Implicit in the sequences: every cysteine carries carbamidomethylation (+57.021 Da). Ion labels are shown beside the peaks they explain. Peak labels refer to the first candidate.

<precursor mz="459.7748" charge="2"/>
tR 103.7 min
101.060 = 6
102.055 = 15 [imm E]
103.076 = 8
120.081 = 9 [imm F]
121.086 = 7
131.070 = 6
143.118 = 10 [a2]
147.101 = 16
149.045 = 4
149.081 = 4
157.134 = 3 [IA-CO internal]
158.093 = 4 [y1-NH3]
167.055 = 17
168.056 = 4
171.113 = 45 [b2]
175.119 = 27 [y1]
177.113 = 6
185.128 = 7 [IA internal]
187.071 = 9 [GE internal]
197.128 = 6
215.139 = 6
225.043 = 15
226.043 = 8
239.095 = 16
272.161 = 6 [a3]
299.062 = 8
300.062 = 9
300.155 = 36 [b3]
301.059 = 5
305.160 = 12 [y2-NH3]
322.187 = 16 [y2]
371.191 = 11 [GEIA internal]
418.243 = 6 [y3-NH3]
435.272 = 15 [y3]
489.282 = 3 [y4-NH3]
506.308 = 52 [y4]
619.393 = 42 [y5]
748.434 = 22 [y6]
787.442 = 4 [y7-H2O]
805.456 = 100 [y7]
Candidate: IGEIALFR
Conf.: near certain, 99%
Competing matches: none close
PTMs: none
Molecular formula: C43H71N11O11
Calculated monoisotopic mass: 917.5335 Da
Error: +1.7 ppm
Bond coverage: 7 of 7
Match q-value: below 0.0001
Neutral mass: 917.535 Da
Residues the ladder does not order: none

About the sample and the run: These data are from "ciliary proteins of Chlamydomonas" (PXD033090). The sample under study is from Chlamydomonas reinhardtii. The protease used was trypsin. Note that the data were acquired on Q Exactive HF with HCD fragmentation.